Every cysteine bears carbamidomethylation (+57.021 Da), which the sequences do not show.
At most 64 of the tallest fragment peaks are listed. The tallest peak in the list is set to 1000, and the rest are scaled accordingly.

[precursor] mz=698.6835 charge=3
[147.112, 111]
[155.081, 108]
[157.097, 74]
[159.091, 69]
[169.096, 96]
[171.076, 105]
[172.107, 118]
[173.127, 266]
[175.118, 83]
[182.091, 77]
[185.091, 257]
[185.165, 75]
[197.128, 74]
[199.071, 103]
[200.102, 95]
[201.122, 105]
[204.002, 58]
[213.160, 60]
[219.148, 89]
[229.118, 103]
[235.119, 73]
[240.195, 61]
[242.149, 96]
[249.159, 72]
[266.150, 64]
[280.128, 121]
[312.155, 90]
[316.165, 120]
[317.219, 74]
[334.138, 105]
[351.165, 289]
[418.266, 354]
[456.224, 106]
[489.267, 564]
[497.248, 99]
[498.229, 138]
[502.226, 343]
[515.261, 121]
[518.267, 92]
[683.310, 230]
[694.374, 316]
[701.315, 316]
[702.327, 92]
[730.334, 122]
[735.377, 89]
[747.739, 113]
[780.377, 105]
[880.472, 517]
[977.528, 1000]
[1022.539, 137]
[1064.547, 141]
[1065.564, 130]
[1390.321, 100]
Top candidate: QAPAFADLDTSPSVFETGIK (prob. 0.99)
Molecular formula: C94H144N22O32 | Precursor error: -1.4 ppm | Bond coverage: 10 of 19 | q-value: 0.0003 | Stretches of unproven order: Q1-A2, P3-F5, A6-D7, L8-T10, S13-V14, F15-E16, G18-I19
Assignments: y1 147.112 | y3 317.219 | y4 418.266 | y6 694.374 | y8 880.472 | y9 977.528 | y9^2 489.267 | y10 1064.547 | b2 200.102 | b5 515.261 | b7 701.315 | y4-NH3^2 201.122 | b2-H2O 182.091 | b3-NH3 280.128 | b4-NH3 351.165 | b5-H2O 497.248 | b5-NH3 498.229 | b7-H2O 683.310 | a2 172.107 | int. SP-CO 157.097 | int. AP 169.096 | int. SP 185.091 | int. DL 229.118 | int. PAF 316.165 | int. FAD 334.138 | int. PAFAD 502.226

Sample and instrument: Experimental condition: organism: marine phytoplankton community (marine metagenome); material: seawater particulate biomass on GFF filter; setting: coastal Antarctic surface ocean, shipboard incubation; treatment: zinc. Proteins were subjected to digestion with trypsin. Instrument for these spectra: Orbitrap Fusion.